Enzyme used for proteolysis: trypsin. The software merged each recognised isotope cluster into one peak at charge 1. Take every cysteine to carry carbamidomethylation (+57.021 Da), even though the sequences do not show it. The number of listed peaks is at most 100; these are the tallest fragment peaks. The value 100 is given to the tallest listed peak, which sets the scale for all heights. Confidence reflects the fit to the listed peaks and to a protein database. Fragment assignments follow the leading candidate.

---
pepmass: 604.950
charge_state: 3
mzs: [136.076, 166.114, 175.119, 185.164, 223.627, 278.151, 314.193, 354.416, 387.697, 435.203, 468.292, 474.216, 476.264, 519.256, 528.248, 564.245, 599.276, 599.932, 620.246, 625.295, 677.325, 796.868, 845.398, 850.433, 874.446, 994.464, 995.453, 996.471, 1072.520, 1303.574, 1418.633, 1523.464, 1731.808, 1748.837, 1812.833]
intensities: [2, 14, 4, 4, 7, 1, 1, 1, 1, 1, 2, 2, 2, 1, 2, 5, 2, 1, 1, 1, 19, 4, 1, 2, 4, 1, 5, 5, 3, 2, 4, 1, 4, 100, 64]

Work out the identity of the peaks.
mz,ion
175.119,y1
166.114,y2^2+
223.627,y3^2+
625.295,y10^2+
435.203,b3
564.245,b4
677.325,b5
387.697,b6^2+
314.193,y2-NH3
1072.520,y9-CH4SO
1418.633,b12-CH4SO
599.276,precursor-NH3^3+
1812.833,precursor
136.076,immonium Y

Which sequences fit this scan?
{"RYDELPPM[Oxidation]YADDRR": "confident"}